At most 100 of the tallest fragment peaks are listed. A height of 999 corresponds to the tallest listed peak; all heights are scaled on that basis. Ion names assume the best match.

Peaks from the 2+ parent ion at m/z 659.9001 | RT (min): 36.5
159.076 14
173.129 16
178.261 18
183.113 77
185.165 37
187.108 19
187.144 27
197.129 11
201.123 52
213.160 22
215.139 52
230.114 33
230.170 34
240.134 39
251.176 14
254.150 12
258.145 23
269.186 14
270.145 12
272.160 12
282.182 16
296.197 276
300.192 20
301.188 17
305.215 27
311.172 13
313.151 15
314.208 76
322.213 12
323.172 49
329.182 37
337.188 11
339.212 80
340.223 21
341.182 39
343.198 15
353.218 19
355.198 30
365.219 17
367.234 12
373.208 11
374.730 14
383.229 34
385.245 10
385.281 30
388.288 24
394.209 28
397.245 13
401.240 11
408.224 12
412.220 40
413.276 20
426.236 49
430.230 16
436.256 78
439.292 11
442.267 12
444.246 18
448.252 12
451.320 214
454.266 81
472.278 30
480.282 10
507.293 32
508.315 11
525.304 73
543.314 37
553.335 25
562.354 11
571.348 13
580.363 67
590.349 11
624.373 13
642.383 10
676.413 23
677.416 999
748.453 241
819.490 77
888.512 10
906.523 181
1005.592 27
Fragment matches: y1 +K[TMTpro] 451.320; y2 +E 580.363; y3 +P 677.416; y4 +A 748.453; y5 +A 819.490; y6 +S 906.523; y7 +V 1005.592; b2 +VT 201.123; b3 +L 314.208; b4 +V 413.276; b6 +SA 571.348; b7 +A 642.383; y2-H2O 562.354; y5-H2O^2 401.240; y6-H2O 888.512; b2-H2O 183.113; b3-H2O 296.197; b6-H2O 553.335; b7-H2O 624.373; a2 173.129; a4 385.281; internal-SA 159.076; internal-LV-CO 185.165; internal-VS 187.108; internal-TL-CO 187.144; internal-TL-H2O 197.129; internal-LV 213.160; internal-TL 215.139; internal-SAA 230.114; internal-AAP 240.134; internal-VSA 258.145; internal-LVS-H2O 282.182; internal-LVS 300.192; internal-VSAA 329.182; tag ion 305.215
Potential peptides: {"VTLVSAAPEK[TMTpro]": "99%"}
Molecular formula: C53[13C]7H104N12[15N]2O18; Calculated mass: 1317.7829 Da; Cleavages seen: 8 of 9; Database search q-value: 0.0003; Taxon: Mus musculus; Observed mass: 1317.786 Da; Residues whose order the peaks leave open: V1-T2

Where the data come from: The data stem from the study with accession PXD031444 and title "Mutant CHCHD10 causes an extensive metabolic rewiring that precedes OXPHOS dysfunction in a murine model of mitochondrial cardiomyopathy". Biological source: Mus musculus. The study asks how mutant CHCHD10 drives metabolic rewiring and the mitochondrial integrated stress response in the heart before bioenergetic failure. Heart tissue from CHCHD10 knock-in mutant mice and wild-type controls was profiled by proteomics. Sample conditions: material: heart. The protein sample was treated with trypsin for digestion. Spectra were acquired by HCD fragmentation; the instrument was Orbitrap Fusion Lumos.